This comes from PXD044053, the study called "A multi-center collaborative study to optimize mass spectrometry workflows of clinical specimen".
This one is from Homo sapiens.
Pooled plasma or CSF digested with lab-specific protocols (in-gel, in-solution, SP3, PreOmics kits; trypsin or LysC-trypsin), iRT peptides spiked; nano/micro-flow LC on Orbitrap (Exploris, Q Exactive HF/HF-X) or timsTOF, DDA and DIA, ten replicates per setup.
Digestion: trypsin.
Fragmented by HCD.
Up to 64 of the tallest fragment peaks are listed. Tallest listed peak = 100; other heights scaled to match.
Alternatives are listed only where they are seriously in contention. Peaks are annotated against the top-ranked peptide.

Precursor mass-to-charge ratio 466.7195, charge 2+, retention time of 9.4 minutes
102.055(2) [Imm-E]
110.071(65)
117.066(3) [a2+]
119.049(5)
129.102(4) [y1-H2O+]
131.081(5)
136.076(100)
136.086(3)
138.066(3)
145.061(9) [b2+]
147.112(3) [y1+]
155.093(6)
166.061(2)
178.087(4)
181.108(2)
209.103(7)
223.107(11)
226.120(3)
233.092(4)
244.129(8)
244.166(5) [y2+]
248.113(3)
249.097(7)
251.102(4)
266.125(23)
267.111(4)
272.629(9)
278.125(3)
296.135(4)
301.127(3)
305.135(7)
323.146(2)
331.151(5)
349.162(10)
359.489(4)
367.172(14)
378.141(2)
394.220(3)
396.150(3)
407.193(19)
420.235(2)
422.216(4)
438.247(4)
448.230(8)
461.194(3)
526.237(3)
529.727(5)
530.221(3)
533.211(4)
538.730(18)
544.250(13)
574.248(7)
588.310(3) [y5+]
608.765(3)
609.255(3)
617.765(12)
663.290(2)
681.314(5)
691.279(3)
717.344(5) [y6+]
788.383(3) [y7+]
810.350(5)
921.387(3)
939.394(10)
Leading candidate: SGAEDQTPK, probable, 90%
Mods: none; Error: -0.3 ppm; Source protein: Trans-Golgi network integral membrane protein 2 (TGOLN2, O43493); Protein positions: 196-204; Taxon: Homo sapiens; Order taken from the database: S1-G2, D5-T7